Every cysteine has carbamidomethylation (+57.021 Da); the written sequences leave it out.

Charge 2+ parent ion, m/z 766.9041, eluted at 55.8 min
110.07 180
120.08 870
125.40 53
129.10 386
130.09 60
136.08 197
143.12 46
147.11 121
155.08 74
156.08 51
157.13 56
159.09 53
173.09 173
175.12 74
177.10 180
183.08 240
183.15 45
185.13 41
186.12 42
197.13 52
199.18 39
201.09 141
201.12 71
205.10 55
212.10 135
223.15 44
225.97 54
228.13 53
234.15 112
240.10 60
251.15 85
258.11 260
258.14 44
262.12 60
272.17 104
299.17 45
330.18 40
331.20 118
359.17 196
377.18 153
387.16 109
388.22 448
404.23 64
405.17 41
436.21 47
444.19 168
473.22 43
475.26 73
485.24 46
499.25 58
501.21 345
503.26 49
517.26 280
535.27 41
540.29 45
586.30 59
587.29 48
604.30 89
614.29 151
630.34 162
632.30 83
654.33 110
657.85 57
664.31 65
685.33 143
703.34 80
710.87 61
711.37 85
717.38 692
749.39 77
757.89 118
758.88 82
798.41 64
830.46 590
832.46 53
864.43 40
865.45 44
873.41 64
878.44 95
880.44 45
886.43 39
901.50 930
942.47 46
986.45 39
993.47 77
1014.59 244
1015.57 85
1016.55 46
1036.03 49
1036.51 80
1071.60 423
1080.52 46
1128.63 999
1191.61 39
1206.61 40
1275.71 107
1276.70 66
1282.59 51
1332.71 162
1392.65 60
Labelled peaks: 147.11: y1+ +K; 234.15: y2+ +S; 331.20: y3+ +P; 388.22: y4+ +G; 517.26: y5+ +E; 630.34: y6+ +I; 717.38: y7+ +S; 830.46: y8+ +L; 901.50: y9+ +A; 1014.59: y10+ +L; 1071.60: y11+ +G; 1128.63: y12+ +G; 1332.71: y14+ +GF; 201.09: b2+ +EA; 258.11: b3+ +G; 405.17: b4+ +F; 632.30: b7+ +GGL; 703.34: b8+ +A; 1016.55: b11+ +LSI; 129.10: y1-H2O+; 130.09: y1-NH3+; 499.25: y5-H2O+; 183.08: b2-H2O+; 240.10: b3-H2O+; 387.16: b4-H2O+; 444.19: b5-H2O+; 501.21: b6-H2O+; 614.29: b7-H2O+; 685.33: b8-H2O+; 798.41: b9-H2O+; 173.09: a2+; 377.18: a4+; 757.89: parent-H2O++; 155.08: internal-GP; 157.13: internal-LA-CO; 177.10: internal-GF-CO; 185.13: internal-LA; 201.12: internal-LS; 205.10: internal-GF; 228.13: internal-GGL; 262.12: internal-GFG; 299.17: internal-GGLA; 120.08: imm(F)
Likeliest peptide: EAGFGGLALSIEGPSK
Probability correct: 0.99
PTMs: none
Theoretical neutral mass: 1531.7882 Da
Backbone bonds with an ion: 14 of 15

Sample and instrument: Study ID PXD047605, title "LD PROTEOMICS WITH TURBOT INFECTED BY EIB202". Material from Scophthalmus maximus was analysed. Experimental condition: material: liver lipid droplets; time: 48 hours post-injection; treatment: PBS injection (control). The digestion used trypsin. Run on Q Exactive HF, fragmented with HCD.